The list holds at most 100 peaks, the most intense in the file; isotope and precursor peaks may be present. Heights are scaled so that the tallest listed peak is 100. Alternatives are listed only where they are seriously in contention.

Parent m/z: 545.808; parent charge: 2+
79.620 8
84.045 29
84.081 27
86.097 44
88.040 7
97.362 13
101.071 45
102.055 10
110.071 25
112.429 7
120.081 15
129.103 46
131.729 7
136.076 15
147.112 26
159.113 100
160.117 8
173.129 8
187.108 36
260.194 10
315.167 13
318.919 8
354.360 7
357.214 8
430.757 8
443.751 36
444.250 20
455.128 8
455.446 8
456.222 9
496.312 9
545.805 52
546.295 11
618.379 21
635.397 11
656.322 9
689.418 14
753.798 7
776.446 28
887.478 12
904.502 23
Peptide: SVQSASSAIIK
Match probability: 99%
Elemental formula: C46H83N13O17; Calculated mass: 1089.6030 Da; Explained intensity: 73%; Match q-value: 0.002; Protein match: Zinc finger protein 532 (ZNF532, Q9HCE3)
Ions assigned: 84.045 = imm Q-NH3, 84.081 = imm K-NH3, 86.097 = imm L/I, 101.071 = imm Q, 129.103 = y1-H2O+, 147.112 = y1+, 159.113 = a2+, 160.117 = a2+ isotope, 187.108 = b2+, 260.194 = y2+, 315.167 = b3+, 443.751 = y9-H2O++, 444.250 = y9-H2O++ isotope, 545.805 = prec++, 618.379 = y6+, 689.418 = y7+, 776.446 = y8+, 887.478 = y9-NH3+, 904.502 = y9+

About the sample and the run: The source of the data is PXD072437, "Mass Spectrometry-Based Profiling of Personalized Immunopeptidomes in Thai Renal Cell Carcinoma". Organism(s): Homo sapiens. Sample details: material: kidney tumour tissue; clinical group: renal cell carcinoma; extract: HLA class I immunopeptides (W6/32 immunoprecipitation); fraction: 1. Which protease was used? None; the peptides were measured undigested. Spectrometer: Q Exactive HF.